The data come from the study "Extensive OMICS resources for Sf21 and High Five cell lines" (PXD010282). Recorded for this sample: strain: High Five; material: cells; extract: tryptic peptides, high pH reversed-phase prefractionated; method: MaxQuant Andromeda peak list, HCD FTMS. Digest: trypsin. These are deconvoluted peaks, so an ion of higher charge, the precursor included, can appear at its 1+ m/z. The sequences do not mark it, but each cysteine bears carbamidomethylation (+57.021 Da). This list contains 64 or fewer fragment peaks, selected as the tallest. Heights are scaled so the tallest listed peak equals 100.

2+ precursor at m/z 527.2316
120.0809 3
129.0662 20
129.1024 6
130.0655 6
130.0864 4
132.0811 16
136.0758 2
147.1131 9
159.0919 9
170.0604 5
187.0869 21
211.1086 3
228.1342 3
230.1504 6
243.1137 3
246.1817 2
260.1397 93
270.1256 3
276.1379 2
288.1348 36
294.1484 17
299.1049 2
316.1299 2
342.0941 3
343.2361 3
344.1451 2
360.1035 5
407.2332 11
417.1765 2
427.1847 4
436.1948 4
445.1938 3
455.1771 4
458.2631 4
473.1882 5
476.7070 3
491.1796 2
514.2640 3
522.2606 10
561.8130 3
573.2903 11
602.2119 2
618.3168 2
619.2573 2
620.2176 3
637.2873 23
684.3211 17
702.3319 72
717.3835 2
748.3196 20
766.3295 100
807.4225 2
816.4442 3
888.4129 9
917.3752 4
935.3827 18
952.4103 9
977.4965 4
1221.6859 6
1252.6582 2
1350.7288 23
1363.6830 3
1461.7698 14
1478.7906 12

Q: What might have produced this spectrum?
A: TWEDDLM(+15.99)K, confident

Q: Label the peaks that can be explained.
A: 766.33: y6 | 260.14: a2 | 702.33: y6-CH4SO | 288.13: b2 | 637.29: y5 | 748.32: y6-H2O | 935.38: y7-NH3 | 294.15: y2 | 573.29: y5-CH4SO | 407.23: y3 | 522.26: y4 | 952.41: y7 | 159.09: W immonium | 888.41: y7-CH4SO | 147.11: y1 | 129.10: y1-H2O | 230.15: y2-CH4SO | 360.10: EDD internal | 473.19: EDDL internal | 458.26: y4-CH4SO | 130.09: y1-NH3 | 270.13: b2-H2O | 343.24: y3-CH4SO | 342.09: EDD-H2O internal | 476.71: y7++ | 344.15: DDL internal | 276.14: y2-H2O | 316.13: WE internal | 491.18: DDLM(+15.99) internal | 417.18: b3

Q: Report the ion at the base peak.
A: It is y6 at m/z 766.3295: the last 6 residues (EDDLMK), charge 1+.

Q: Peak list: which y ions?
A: y1, y2, y3, y4, y5, y6 and y7.